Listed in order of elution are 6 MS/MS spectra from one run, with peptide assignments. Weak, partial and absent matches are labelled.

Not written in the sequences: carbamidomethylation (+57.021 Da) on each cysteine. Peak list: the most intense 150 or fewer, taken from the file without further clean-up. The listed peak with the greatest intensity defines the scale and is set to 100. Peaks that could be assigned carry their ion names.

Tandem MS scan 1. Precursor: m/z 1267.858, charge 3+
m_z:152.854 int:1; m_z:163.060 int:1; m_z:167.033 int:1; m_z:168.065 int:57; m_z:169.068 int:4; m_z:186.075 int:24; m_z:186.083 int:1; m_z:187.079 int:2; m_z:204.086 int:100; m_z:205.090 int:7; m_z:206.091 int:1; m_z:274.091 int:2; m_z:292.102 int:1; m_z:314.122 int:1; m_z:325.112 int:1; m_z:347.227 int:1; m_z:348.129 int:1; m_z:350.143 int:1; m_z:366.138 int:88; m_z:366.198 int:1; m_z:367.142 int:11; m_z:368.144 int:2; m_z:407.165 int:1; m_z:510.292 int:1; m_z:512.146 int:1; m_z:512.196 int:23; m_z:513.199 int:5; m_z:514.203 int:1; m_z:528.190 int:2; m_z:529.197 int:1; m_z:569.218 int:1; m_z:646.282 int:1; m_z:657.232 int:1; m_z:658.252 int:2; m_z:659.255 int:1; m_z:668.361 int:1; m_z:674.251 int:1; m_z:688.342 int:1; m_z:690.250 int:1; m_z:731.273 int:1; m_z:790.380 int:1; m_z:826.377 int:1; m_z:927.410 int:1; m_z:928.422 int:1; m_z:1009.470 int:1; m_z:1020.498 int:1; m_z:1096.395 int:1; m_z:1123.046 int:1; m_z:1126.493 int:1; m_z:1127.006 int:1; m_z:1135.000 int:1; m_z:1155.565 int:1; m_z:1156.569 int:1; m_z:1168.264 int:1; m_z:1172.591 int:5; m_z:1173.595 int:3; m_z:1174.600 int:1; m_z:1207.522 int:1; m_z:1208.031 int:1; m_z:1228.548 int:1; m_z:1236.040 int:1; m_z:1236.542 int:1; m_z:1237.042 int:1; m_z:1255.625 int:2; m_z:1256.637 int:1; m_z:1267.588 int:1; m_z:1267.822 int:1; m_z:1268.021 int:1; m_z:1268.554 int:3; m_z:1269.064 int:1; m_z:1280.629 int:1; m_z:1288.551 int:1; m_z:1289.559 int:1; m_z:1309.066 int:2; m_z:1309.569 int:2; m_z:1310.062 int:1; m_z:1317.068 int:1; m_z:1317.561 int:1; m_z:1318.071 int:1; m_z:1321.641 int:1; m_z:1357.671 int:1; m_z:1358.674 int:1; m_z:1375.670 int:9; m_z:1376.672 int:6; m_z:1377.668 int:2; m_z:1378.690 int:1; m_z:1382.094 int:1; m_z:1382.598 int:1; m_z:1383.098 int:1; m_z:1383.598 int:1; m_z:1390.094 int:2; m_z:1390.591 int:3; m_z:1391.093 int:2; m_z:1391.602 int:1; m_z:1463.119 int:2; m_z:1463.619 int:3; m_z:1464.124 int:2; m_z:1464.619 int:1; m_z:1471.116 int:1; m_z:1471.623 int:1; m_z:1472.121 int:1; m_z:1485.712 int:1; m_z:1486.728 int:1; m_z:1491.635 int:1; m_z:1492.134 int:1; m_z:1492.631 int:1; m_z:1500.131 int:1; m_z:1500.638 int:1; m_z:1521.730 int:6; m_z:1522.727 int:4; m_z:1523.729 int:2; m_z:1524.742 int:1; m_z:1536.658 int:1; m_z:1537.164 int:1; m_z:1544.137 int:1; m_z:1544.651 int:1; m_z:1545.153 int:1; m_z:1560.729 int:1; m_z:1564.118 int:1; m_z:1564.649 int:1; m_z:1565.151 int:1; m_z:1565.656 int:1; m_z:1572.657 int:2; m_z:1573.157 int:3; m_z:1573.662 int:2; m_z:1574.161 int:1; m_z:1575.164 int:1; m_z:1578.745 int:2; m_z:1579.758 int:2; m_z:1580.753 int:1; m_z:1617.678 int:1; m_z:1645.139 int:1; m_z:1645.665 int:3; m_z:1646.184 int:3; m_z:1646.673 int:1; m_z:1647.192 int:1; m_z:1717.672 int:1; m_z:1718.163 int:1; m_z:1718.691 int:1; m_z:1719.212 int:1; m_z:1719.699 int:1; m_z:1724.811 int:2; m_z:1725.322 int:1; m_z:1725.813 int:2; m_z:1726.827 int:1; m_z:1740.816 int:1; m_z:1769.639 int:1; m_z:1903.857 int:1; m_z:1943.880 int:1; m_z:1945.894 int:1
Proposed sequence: unknown

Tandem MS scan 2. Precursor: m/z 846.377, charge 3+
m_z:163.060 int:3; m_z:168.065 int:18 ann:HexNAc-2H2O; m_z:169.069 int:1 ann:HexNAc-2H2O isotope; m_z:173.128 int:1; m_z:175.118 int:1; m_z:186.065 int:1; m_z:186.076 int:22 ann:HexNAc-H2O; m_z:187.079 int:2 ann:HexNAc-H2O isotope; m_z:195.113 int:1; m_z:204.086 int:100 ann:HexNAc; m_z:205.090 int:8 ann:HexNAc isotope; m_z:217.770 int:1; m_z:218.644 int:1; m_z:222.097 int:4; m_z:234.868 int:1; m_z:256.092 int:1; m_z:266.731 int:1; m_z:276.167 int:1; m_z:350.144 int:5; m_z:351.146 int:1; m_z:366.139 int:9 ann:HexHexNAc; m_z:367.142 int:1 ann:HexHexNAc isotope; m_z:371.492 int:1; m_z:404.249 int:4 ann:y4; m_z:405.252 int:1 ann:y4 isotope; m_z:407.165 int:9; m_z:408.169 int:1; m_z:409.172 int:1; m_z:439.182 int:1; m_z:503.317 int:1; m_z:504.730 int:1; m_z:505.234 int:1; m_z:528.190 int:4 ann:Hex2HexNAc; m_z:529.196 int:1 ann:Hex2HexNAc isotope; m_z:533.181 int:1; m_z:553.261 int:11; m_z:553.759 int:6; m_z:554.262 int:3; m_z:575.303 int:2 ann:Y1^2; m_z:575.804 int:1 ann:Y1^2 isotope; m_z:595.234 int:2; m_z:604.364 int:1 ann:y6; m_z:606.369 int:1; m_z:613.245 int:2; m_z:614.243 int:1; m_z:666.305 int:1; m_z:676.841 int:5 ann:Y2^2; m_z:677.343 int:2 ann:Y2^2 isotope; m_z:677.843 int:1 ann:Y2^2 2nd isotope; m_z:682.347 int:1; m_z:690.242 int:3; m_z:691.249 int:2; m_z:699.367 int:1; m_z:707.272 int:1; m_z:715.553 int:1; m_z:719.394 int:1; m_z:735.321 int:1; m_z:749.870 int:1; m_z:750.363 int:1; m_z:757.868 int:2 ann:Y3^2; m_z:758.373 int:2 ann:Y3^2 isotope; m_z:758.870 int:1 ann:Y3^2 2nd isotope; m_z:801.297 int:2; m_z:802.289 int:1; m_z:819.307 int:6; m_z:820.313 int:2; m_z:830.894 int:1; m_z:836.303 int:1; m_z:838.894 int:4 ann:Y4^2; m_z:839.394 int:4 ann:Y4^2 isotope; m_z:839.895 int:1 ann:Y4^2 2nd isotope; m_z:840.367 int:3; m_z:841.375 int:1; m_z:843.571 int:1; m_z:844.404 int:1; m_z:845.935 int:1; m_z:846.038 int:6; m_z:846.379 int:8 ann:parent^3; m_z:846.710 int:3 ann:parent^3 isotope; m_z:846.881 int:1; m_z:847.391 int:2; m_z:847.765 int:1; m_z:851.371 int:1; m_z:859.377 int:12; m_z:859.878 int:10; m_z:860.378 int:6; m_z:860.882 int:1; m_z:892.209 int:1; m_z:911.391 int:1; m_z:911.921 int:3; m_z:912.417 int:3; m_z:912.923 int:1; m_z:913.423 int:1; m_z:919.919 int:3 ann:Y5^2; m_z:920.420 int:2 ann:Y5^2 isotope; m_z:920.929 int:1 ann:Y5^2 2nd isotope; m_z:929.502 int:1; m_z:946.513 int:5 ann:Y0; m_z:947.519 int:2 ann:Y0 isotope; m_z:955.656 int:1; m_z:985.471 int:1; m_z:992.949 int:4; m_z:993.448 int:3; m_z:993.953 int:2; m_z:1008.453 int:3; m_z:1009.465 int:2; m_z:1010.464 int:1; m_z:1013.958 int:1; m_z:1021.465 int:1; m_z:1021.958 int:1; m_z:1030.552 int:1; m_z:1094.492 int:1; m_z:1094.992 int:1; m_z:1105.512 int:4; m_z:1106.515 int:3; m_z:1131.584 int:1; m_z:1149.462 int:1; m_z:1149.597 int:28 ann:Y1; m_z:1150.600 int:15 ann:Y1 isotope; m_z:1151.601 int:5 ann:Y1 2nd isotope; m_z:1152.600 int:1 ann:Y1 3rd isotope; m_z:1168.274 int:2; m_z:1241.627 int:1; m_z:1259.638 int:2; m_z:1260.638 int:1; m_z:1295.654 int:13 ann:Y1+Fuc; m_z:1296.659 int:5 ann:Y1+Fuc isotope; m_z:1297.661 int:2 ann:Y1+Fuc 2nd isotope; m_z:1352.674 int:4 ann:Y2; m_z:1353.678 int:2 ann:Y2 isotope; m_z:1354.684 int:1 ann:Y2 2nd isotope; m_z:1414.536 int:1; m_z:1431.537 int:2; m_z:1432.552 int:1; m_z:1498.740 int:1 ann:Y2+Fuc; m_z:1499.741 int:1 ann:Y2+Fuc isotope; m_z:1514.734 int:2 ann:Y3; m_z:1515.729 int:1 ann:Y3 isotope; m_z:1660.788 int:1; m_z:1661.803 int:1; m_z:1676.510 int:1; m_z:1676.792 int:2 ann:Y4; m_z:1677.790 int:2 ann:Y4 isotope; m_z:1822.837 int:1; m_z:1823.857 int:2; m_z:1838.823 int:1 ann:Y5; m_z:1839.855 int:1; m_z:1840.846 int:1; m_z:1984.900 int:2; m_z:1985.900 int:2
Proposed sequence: LNDTVGVTK, glycosylated (about 1591 Da of glycan, composition uncertain) (90%)

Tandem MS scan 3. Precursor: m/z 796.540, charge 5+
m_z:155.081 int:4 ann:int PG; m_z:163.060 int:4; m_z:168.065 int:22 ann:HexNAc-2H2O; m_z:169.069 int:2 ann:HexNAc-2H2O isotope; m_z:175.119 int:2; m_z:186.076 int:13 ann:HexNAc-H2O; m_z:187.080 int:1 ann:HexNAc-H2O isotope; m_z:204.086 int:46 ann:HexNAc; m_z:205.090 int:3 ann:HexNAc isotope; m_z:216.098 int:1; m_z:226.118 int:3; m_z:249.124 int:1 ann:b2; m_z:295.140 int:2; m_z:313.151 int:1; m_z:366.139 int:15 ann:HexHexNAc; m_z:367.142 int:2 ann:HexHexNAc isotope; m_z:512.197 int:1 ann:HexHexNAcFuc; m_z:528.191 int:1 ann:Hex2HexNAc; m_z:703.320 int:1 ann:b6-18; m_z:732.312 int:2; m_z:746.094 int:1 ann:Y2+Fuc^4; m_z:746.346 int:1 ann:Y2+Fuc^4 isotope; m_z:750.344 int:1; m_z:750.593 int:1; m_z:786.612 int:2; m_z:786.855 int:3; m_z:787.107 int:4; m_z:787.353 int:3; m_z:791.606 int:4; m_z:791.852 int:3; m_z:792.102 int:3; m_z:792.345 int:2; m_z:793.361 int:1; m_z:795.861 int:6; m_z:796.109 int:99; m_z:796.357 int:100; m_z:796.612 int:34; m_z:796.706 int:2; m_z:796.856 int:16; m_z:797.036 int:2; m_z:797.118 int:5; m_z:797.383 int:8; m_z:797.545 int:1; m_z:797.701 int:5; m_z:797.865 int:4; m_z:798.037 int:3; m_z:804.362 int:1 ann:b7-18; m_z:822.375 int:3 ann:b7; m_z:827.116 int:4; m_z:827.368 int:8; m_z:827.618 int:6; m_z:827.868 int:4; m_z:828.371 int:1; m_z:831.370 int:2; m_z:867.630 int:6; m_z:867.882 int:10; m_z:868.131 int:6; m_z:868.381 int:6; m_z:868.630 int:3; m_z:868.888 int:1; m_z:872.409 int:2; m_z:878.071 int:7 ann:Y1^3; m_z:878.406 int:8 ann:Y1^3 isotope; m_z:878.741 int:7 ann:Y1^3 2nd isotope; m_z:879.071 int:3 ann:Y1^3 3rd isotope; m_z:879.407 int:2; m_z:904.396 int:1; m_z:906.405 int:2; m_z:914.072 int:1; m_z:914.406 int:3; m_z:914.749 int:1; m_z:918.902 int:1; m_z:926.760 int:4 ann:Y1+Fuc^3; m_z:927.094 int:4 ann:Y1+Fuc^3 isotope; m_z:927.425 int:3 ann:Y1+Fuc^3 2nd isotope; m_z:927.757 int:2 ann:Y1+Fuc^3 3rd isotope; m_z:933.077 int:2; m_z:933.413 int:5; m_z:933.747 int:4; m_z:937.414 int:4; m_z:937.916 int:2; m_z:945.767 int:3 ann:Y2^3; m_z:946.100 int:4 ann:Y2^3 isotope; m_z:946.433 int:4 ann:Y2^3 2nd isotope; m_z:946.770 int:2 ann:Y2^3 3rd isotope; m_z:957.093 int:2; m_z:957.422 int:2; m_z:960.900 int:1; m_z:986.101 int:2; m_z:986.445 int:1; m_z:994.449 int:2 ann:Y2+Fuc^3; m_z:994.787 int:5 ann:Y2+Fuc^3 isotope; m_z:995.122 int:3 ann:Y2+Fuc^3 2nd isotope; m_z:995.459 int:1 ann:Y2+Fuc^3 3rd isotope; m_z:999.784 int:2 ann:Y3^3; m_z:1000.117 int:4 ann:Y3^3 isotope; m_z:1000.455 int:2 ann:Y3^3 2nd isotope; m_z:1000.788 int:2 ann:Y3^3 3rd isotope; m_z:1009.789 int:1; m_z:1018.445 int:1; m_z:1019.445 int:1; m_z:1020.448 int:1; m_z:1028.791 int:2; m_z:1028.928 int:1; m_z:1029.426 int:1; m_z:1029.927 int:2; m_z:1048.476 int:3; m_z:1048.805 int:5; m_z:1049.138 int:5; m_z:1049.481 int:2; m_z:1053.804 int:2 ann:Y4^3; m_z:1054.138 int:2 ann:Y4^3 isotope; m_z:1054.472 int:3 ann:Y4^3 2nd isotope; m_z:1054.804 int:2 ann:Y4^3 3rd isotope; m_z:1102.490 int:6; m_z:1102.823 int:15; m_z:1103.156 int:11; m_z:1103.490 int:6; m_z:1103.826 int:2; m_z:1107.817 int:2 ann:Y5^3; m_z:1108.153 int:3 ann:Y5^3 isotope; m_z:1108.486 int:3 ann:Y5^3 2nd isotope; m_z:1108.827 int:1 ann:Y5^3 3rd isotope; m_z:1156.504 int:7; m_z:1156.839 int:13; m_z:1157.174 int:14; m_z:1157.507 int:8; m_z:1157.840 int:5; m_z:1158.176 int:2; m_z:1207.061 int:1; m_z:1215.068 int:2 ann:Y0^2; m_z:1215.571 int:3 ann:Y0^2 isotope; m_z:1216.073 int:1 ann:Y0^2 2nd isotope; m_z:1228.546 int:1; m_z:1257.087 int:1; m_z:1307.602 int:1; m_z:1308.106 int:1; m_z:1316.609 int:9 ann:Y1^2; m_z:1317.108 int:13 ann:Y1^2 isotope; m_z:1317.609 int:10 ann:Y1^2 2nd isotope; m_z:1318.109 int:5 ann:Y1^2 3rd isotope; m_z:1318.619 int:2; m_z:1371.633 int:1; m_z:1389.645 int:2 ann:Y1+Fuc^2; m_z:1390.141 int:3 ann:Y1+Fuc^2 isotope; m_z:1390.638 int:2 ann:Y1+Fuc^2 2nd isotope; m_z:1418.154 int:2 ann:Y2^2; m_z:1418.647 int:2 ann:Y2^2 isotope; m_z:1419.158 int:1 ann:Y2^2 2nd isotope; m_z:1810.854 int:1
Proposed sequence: FTFTSHTPGEHQICLHSNSTK plus an N-glycan near 1550 Da; its composition is open (90%)

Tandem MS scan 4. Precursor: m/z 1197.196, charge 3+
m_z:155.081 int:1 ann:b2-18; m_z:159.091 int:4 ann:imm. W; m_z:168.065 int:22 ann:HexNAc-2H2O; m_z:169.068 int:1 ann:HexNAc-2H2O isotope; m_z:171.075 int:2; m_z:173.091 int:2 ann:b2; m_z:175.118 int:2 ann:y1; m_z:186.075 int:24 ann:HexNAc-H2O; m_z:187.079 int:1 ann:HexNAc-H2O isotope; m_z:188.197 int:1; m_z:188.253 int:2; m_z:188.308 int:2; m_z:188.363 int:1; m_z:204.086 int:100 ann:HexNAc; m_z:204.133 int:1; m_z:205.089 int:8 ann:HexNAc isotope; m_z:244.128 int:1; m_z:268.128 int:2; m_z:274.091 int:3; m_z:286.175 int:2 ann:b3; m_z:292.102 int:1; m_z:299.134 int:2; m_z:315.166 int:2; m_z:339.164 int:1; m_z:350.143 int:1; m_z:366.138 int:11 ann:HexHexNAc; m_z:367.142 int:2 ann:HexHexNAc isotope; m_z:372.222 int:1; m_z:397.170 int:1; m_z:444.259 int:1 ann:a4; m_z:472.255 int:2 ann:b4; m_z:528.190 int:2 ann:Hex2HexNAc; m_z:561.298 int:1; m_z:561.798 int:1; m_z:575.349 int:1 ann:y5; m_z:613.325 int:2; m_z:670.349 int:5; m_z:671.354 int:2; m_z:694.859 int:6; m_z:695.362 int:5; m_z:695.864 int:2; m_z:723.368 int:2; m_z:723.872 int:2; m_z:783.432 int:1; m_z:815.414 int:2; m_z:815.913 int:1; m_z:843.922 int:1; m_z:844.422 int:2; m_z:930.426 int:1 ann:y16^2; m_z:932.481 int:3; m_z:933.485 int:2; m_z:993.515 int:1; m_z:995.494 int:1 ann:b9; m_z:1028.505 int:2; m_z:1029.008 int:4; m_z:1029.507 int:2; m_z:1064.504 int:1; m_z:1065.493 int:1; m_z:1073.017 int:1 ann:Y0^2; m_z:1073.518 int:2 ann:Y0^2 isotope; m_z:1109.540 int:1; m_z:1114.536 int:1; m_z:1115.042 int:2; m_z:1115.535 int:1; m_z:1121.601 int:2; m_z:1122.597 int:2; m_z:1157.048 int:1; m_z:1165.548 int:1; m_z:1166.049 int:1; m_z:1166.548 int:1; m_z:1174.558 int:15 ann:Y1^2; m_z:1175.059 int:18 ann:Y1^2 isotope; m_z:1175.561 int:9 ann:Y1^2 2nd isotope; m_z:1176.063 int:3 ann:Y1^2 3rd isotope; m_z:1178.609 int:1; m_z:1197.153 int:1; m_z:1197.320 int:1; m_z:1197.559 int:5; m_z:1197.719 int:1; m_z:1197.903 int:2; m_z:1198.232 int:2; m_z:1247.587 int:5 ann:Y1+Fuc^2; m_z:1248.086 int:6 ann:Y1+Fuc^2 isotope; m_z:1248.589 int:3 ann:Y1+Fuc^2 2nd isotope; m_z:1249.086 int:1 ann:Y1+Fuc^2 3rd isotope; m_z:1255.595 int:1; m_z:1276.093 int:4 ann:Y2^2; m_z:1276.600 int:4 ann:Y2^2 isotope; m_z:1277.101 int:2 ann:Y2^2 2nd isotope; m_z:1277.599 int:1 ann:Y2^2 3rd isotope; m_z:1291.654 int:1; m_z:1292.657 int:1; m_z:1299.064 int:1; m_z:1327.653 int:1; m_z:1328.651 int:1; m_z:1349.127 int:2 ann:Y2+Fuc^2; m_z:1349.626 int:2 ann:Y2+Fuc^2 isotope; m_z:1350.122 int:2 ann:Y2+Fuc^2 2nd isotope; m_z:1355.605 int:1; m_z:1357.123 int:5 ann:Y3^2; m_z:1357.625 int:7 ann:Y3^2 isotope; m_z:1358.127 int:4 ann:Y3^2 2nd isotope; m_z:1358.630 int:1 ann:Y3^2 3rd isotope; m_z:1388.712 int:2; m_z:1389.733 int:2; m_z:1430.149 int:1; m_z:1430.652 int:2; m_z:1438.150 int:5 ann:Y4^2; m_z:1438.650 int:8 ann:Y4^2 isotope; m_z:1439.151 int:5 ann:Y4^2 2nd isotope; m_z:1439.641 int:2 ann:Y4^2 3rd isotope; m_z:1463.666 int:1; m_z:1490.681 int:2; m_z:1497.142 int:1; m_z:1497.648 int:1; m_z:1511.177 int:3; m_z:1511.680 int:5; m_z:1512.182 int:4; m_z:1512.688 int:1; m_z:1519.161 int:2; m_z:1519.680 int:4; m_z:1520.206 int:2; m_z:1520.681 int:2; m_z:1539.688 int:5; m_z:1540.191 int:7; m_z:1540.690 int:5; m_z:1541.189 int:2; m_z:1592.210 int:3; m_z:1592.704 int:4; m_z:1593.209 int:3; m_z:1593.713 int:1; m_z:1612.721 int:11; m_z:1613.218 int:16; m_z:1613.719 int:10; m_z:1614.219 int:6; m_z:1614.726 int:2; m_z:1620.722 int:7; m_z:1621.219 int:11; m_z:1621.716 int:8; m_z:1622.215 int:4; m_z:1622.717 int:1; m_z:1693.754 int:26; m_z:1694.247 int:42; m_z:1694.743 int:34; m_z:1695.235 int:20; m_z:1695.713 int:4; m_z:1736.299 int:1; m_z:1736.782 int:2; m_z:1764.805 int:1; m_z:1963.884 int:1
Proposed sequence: TALWVATDHNMDNTSTVLR plus an N-glycan near 1445 Da; its composition is open (90%)

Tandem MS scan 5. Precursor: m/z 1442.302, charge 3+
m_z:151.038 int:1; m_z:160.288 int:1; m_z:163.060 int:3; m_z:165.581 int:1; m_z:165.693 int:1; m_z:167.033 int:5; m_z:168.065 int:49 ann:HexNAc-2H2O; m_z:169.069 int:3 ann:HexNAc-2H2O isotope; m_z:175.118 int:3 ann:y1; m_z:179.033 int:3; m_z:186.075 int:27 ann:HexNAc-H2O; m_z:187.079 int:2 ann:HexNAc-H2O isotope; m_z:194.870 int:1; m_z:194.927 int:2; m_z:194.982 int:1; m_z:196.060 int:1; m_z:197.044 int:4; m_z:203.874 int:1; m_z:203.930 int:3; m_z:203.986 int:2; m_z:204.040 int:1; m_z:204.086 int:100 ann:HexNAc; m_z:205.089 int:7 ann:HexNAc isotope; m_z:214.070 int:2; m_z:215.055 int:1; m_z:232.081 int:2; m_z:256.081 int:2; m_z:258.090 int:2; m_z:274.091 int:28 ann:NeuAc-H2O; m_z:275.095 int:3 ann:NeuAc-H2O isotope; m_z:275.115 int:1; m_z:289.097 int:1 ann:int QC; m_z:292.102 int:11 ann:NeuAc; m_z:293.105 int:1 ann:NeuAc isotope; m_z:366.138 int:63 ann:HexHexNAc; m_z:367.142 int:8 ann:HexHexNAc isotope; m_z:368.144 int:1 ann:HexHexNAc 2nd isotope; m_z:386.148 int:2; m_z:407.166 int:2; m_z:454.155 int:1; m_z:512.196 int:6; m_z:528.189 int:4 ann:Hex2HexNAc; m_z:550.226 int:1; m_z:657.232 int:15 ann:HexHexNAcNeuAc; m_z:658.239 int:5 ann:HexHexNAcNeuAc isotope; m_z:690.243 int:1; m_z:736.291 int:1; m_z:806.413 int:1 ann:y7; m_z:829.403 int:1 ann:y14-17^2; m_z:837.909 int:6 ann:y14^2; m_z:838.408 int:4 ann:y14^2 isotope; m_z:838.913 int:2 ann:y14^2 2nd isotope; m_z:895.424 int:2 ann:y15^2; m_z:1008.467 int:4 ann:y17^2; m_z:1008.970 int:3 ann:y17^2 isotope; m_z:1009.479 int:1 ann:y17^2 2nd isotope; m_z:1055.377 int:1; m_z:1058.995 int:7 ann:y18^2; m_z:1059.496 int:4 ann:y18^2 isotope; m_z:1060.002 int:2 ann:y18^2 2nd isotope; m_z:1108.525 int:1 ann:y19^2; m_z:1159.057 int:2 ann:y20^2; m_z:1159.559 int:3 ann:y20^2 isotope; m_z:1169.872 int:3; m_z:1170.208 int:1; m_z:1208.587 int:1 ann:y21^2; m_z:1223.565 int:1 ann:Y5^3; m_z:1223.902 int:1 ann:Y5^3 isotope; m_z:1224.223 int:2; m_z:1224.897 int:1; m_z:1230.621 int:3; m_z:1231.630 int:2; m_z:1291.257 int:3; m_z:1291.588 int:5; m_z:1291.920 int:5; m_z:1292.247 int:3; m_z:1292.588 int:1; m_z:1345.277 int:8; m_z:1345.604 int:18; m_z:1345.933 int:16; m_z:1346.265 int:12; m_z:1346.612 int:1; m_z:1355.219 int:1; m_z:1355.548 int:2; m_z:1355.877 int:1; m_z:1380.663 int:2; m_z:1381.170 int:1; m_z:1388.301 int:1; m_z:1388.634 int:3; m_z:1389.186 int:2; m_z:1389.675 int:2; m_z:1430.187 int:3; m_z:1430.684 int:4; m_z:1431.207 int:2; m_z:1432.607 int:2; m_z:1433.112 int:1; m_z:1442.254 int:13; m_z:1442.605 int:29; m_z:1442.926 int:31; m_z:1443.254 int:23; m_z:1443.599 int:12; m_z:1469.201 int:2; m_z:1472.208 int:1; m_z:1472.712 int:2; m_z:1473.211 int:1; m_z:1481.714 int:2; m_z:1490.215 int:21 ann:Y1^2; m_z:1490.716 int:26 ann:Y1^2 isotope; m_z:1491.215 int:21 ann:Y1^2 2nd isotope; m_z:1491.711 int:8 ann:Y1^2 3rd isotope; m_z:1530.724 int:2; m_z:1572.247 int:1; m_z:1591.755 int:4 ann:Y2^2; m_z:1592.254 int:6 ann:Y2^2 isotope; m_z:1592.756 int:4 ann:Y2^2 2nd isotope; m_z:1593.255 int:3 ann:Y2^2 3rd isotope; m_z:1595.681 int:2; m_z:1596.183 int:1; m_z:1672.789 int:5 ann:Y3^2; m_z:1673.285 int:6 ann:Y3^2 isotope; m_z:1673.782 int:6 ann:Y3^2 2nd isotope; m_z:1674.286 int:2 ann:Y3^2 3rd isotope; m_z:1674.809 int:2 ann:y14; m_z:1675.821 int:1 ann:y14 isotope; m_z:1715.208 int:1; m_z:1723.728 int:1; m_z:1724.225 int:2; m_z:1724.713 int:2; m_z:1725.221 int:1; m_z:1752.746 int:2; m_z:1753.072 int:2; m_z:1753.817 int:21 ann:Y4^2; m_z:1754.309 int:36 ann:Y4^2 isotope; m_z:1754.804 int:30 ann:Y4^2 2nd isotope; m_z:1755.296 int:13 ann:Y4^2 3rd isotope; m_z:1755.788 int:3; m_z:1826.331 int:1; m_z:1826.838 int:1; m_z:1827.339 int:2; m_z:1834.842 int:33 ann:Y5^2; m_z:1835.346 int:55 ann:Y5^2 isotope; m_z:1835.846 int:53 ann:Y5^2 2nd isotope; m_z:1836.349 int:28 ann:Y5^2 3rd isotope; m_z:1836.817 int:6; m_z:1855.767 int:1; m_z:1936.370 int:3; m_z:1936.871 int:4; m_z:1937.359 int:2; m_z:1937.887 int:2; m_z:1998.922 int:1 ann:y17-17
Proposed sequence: FVNVTVTPEDQCRPNNVCTGVLTR, glycosylated (about 1549 Da of glycan, composition uncertain) (90%)

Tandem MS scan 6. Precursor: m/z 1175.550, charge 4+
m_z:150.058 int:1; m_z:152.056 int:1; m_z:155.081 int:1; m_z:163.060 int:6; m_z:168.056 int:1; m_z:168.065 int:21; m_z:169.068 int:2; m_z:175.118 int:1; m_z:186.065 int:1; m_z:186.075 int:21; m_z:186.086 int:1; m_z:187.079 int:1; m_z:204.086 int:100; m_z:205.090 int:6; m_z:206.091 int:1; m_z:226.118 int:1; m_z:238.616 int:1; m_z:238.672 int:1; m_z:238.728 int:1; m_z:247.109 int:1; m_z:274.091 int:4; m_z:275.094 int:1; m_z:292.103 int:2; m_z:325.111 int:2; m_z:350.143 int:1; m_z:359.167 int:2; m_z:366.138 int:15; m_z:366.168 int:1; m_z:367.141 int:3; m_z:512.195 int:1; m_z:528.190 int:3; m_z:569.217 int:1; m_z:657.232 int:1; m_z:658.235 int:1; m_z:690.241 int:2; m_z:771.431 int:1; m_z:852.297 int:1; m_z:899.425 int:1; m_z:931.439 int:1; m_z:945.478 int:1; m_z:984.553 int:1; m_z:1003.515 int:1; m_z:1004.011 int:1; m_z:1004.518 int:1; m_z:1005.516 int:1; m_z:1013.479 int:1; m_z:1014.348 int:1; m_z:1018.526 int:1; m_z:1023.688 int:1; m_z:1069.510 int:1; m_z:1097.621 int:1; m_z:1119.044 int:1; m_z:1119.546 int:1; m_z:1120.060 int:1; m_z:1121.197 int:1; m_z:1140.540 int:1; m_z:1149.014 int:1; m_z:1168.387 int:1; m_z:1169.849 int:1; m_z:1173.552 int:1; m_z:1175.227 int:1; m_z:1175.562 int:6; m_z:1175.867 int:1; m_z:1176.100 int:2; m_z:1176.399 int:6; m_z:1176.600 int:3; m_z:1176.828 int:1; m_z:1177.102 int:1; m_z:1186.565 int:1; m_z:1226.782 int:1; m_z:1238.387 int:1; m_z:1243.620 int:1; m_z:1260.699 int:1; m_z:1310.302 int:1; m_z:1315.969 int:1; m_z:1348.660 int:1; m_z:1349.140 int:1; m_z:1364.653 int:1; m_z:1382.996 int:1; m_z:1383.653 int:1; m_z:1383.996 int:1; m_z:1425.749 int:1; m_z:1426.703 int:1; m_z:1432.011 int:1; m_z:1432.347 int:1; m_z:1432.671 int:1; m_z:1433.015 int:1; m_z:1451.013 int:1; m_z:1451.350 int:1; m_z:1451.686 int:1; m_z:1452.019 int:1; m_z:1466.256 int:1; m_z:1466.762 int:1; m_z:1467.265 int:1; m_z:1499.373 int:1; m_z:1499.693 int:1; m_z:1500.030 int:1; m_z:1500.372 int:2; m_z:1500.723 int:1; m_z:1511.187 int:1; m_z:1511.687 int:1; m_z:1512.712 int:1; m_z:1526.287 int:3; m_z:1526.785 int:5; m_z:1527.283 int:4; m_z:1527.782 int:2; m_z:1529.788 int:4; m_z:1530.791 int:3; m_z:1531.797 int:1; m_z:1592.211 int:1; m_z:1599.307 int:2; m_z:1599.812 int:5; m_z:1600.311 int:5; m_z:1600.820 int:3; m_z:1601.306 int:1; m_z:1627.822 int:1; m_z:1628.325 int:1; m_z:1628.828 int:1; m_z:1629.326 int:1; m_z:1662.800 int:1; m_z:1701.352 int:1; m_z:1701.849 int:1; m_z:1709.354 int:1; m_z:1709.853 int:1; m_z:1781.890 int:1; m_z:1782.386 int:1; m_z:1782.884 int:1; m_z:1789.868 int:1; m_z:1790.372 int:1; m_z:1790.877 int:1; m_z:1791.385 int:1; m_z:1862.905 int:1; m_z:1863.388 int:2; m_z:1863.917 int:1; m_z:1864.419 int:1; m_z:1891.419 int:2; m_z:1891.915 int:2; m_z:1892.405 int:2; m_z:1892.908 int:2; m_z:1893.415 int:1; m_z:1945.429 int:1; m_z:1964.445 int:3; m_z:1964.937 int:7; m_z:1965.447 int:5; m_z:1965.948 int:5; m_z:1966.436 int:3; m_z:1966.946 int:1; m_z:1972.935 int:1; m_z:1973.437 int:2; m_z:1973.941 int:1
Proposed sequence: no peptide assigned

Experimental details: Tissue samples come in paired C and N pieces from nine donors (G2–G10), possibly cancer and adjacent normal tissue. Plasma and RB samples were processed in triplicate with additional pretreatment variants (SMSC, RPR). Enzyme: trypsin. Fragmentation by HCD.